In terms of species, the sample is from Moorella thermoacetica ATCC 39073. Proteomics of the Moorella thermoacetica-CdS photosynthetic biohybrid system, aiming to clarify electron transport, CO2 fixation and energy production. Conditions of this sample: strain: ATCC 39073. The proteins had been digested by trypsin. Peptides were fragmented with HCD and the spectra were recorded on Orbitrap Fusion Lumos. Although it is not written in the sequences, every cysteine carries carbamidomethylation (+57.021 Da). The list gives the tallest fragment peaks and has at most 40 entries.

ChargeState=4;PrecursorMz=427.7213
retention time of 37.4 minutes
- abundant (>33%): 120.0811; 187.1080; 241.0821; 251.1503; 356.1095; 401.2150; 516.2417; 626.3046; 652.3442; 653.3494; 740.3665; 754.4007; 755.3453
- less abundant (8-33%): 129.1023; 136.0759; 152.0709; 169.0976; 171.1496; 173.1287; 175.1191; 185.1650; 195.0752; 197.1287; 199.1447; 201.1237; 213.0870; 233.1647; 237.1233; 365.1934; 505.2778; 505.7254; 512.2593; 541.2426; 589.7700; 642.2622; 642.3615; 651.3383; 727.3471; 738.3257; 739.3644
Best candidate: VVIFAPAYGHHDPER (99%)
Theoretical neutral mass: 1706.8529 Da
Error: +1.9 ppm
Bonds covered: 7 of 14
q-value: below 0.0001
Taxon: Moorella thermoacetica
Assigned peaks:
| m/z | ion |
|---|---|
| 401.2150 | y3 |
| 120.0811 | imm F |
| 516.2417 | y4 |
| 175.1191 | y1 |
| 589.7700 | y10^2+ |
| 171.1496 | a2 |
| 136.0759 | imm Y |
| 199.1447 | b2 |
| 541.2426 | y9^2+ |
| 505.7254 | y8^2+ |